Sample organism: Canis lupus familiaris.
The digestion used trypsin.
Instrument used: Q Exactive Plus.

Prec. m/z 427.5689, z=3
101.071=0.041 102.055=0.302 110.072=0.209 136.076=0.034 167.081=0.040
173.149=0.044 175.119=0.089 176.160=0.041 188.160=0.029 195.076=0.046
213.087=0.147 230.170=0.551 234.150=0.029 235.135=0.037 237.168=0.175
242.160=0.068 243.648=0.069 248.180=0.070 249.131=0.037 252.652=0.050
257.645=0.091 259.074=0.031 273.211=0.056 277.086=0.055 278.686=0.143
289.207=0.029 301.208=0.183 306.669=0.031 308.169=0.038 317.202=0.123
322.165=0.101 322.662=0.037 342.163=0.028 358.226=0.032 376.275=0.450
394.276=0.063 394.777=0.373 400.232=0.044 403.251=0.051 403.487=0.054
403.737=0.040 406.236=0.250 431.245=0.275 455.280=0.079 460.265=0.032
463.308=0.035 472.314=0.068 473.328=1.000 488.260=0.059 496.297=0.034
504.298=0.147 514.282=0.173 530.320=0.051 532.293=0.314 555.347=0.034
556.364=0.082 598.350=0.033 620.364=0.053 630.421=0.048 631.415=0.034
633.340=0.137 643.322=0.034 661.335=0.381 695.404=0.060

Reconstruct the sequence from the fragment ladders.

The 3+ precursor at m/z 427.5689 corresponds to a neutral mass of 1279.685 Da.

y series (read from the C-terminus; start 19.018, water plus a proton):
y1 376.275: +357.257 = K(+229.16)
y2 473.328: +97.053 = P
y3 620.364: +147.036 = M(+15.99)
From the last y ion up to MH+: 660.33 = a gap (residues unknown)

We read the b series from the N-terminus, starting from a proton (1.007):
b1 317.202: +316.195 = S with the terminal +229.16
b2 431.245: +114.043 = N
b3 532.293: +101.048 = T
b4 661.335: +129.042 = E
From the last b ion to the whole peptide (MH+, less water): 601.35 = a gap (residues unknown)

For the matched peptide, (tmt)-SNTEM(ox)PK(tmt), the calculated mass is 1279.685 Da.

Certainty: 99%
Annotation: 102.055 is Imm-E, 230.170 is cleaved tag, 237.168 is y2++, 259.074 is int EM(ox)-H2O, 277.086 is int EM(ox), 289.207 is a1, 317.202 is b1, 376.275 is y1, 403.251 is a2, 406.236 is precursor-CH4SO+++, 431.245 is b2, 473.328 is y2, 504.298 is a3, 514.282 is b3-H2O, 532.293 is b3, 556.364 is y3-CH4SO, 620.364 is y3, 633.340 is a4, 643.322 is b4-H2O, 661.335 is b4